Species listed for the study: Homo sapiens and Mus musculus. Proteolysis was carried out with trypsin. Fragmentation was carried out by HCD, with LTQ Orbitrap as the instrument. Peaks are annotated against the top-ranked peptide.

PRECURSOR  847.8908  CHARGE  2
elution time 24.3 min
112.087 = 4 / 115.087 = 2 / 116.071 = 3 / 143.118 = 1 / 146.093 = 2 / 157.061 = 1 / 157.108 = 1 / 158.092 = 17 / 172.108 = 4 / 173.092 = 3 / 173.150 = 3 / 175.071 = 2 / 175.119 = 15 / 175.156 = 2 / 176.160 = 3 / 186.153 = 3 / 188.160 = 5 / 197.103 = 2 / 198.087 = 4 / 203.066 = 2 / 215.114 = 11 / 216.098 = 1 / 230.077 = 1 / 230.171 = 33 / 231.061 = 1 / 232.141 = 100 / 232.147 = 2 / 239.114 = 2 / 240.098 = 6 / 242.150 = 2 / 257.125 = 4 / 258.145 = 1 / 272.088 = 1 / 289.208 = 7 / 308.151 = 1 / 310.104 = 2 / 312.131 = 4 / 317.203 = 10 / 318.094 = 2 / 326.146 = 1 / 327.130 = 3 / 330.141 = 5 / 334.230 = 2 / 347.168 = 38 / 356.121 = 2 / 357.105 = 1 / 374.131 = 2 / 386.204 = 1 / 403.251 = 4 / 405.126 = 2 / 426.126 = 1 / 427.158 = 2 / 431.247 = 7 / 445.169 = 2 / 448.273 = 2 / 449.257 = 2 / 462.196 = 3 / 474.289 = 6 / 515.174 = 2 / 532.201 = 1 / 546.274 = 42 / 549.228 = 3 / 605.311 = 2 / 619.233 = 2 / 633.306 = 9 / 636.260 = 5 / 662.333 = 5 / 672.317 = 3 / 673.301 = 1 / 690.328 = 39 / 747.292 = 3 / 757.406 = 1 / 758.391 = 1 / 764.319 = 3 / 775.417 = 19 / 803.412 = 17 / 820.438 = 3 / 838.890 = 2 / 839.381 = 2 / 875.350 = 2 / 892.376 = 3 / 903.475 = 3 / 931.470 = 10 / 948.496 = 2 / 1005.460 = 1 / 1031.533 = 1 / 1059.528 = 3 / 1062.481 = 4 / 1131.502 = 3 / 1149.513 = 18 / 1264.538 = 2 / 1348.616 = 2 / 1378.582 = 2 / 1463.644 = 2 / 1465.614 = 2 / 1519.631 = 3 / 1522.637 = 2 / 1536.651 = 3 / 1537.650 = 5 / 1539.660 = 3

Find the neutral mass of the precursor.
1693.767 Da, from (m/z − 1.00728) × 2.

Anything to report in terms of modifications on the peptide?
Affirmative: a TMT 6/10/11-plex tag on the N-terminus.

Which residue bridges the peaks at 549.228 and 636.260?
gap=87.032; residue=serine (S); residue mass=87.032

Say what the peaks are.
112.087 (imm(R-NH3)), 157.061 (internal SS-H2O), 157.108 (y1-H2O), 158.092 (y1-NH3), 175.071 (internal SS), 175.119 (y1), 198.087 (internal QS-H2O), 203.066 (internal DS), 215.114 (y2-NH3), 216.098 (internal QS), 230.077 (internal ND), 230.171 (whole tag), 231.061 (internal DD), 232.141 (y2), 242.150 (internal IQ), 257.125 (internal QQ), 258.145 (internal SGI), 289.208 (a1), 317.203 (b1), 318.094 (internal SDD), 330.141 (y3-NH3), 347.168 (y3), 374.131 (internal NDSG), 386.204 (internal SGIQ), 403.251 (a2), 405.126 (internal SSDD), 431.247 (b2), 445.169 (y4-NH3), 462.196 (y4), 532.201 (y5-NH3), 546.274 (b3), 549.228 (y5), 605.311 (a4), 619.233 (y6-NH3), 633.306 (b4), 636.260 (y6), 662.333 (a5), 672.317 (b5-H2O), 673.301 (b5-NH3), 690.328 (b5), 747.292 (y7-NH3), 764.319 (y7), 775.417 (a6), 803.412 (b6), 838.890 (parent-H2O^2+), 839.381 (parent-NH3^2+), 875.350 (y8-NH3), 892.376 (y8), 903.475 (a7), 931.470 (b7), 1005.460 (y9), 1031.533 (a8), 1059.528 (b8), 1062.481 (y10), 1131.502 (y11-H2O), 1149.513 (y11), 1264.538 (y12), 1348.616 (b11), 1378.582 (y13), 1463.644 (b12)

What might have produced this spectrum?
(+229.16)-SNDSGIQQSSDDGR, 0.99

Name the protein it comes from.
Arf-GAP with coiled-coil, ANK repeat and PH domain-containing protein 2 (ACAP2, Q15057, Homo sapiens), residues 560 to 573.

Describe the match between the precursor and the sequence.
Against the calculated m/z of 847.8926, the error is -2.1 ppm.

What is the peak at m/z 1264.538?
m/z 1264.538, ion y12, the last 12 residues (DSGIQQSSDDGR), charge 1+.

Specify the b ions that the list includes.
b1, b2, b3, b4, b5, b6, b7, b8, b11 and b12.